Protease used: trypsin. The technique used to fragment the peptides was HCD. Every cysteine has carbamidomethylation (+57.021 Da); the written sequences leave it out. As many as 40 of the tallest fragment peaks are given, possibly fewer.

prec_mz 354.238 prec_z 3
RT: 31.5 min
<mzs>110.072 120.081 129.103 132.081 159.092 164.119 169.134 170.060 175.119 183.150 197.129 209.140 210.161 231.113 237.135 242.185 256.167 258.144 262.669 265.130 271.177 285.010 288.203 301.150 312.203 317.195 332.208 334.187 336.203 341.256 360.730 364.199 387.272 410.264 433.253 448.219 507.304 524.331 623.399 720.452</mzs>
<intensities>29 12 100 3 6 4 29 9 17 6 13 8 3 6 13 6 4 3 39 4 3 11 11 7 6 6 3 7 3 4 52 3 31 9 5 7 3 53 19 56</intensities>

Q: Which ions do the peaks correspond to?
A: 720.45 [y6] | 524.33 [y4] | 360.73 [y6++] | 262.67 [y4++] | 387.27 [y3] | 169.13 [int. VP-CO] | 110.07 [Imm-H] | 623.40 [y5] | 175.12 [y1] | 237.14 [int. VH] | 197.13 [int. VP] | 288.20 [y2] | 410.26 [y7++] | 209.14 [int. VH-CO] | 334.19 [int. PVH] | 312.20 [y5++] | 242.19 [b2] | 433.25 [int. VPVH] | 341.26 [b3] | 507.30 [y4-NH3] | 336.20 [int. VHV] | 271.18 [y2-NH3]

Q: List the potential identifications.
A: LKVPVHVIR
Confidence: secure, 99%

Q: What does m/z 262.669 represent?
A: At m/z 262.669: y4++, corresponding to the last 4 residues (HVIR), charge 2+.